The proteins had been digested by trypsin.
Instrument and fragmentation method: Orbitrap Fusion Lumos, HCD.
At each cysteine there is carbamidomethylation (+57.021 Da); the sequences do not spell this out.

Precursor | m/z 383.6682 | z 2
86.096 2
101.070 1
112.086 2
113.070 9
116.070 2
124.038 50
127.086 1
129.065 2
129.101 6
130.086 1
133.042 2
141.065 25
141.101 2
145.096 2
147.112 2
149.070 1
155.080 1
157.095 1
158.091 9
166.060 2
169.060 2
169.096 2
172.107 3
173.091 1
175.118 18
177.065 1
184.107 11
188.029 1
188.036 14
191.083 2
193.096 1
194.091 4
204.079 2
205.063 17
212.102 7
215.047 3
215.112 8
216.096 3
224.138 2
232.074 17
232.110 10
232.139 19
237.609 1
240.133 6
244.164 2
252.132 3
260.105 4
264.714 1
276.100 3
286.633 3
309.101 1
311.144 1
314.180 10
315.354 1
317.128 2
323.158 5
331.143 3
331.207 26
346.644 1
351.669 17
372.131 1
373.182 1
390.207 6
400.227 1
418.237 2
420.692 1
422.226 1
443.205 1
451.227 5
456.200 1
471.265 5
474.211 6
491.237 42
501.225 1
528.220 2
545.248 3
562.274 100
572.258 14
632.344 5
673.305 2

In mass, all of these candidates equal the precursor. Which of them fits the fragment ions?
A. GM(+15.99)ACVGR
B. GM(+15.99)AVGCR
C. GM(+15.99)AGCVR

Option A, GM(+15.99)ACVGR. Match counts for b and y ions: 7 for A, 5 for B and 5 for C.

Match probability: 99%
Fragment ions: 175.118 = y_1+ | 232.139 = y_2+ | 331.207 = y_3+ | 491.237 = y_4+ | 562.274 = y_5+ | 205.063 = b_2+ | 276.100 = b_3+ | 158.091 = y_1-NH3+ | 215.112 = y_2-NH3+ | 314.180 = y_3-NH3+ | 474.211 = y_4-NH3+ | 237.609 = y_4-NH3++ | 545.248 = y_5-NH3+ | 346.644 = y_6-NH3++ | 141.065 = b_2-CH4SO+ | 212.102 = b_3-CH4SO+ | 372.131 = b_4-CH4SO+ | 528.220 = b_6-CH4SO+ | 351.669 = precursor-CH4SO++ | 129.101 = VG-CO internal | 157.095 = VG internal | 204.079 = AC-CO internal | 232.074 = AC internal | 232.110 = CV-CO internal | 260.105 = CV internal | 317.128 = CVG internal | 331.143 = ACV internal | 112.086 = R-NH3 immonium | 133.042 = C(cam) immonium